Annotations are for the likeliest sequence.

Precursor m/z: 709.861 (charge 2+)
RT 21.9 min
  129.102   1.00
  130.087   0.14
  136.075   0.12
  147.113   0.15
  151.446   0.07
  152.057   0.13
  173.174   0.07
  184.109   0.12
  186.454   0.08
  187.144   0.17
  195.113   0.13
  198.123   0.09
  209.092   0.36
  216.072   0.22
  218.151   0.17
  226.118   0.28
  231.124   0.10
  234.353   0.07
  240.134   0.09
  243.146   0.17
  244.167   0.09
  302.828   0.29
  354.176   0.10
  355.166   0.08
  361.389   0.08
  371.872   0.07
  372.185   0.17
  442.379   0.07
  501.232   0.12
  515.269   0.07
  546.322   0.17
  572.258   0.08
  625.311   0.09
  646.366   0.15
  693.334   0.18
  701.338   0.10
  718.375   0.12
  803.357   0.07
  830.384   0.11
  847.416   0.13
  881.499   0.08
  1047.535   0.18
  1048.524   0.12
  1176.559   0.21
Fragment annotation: y1 +K (147.113); y2 +A (218.151); y5 +KAE (546.322); y7 +GD (718.375); y8 +E (847.416); y10 +SL (1047.535); y11 +E (1176.559); b2 +NK (243.146); b3 +E (372.185); b6 +SLE (701.338); y1-H2O (129.102); y1-NH3 (130.087); y8-NH3 (830.384); y10-H2O++ (515.269); b2-NH3 (226.118); b3-H2O (354.176); b3-NH3 (355.166)
Putative IDs: {"NKESLEGDKAEAK": "near certain, 99%"}
Calculated mass: 1417.7049 Da
Matched intensity: 51%
Bonds covered: 7 of 12
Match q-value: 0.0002
Measured neutral mass: 1417.707 Da

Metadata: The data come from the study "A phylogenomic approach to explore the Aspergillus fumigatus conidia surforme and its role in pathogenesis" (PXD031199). Protease for the digest: trypsin. Instrument: Q Exactive HF.